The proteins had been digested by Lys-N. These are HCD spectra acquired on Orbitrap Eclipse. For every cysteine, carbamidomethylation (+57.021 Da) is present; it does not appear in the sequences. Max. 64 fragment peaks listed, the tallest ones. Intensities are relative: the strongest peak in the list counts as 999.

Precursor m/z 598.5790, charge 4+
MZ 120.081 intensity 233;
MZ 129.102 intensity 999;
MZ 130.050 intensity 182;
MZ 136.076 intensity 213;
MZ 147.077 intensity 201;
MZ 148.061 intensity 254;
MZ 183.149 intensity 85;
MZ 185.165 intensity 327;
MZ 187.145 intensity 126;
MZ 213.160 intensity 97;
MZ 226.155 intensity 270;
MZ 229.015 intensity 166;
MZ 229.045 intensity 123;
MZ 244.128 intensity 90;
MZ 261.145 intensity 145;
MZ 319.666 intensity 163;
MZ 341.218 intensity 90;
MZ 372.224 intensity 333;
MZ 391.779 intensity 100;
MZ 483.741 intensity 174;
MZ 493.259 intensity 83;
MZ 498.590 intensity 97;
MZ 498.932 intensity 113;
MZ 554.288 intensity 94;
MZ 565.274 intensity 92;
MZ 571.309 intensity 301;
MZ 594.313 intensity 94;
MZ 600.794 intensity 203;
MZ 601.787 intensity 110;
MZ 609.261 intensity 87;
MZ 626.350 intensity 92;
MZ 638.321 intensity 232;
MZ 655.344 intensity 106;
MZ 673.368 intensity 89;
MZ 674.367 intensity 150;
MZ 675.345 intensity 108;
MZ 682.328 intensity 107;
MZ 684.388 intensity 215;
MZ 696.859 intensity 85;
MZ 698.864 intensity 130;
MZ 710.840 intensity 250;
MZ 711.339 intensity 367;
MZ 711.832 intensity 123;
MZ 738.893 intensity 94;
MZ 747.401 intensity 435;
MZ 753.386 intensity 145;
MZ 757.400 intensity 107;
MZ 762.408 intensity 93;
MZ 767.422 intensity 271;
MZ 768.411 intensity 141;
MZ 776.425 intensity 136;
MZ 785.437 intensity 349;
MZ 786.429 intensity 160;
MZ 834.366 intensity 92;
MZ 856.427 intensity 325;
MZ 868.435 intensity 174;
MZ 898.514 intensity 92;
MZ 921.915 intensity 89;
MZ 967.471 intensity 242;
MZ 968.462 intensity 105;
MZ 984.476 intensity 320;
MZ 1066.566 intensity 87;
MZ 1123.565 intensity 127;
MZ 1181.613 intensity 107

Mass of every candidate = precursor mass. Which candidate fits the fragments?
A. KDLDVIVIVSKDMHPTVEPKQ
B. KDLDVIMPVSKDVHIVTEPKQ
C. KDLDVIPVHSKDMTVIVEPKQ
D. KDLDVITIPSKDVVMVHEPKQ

D fits best. Count the b and y ions that match: 6 for A, 5 for B, 6 for C and 16 for D.

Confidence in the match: 99%
Assignments: 130.050 -> y1-NH3+ | 147.077 -> y1+ | 244.128 -> b2+ | 319.666 -> y5++ | 372.224 -> y3+ | 498.590 -> y13+++ | 554.288 -> b5-NH3+ | 571.309 -> b5+ | 594.313 -> precursor-NH3++++ | 626.350 -> int PSKDVV | 638.321 -> y5+ | 655.344 -> y11++ | 684.388 -> b6+ | 698.864 -> y12++ | 738.893 -> y13-NH3++ | 747.401 -> y13++ | 767.422 -> b7-H2O+ | 768.411 -> b7-NH3+ | 785.437 -> b7+ | 868.435 -> y7+ | 898.514 -> b8+ | 1066.566 -> y9+ | 1181.613 -> y10+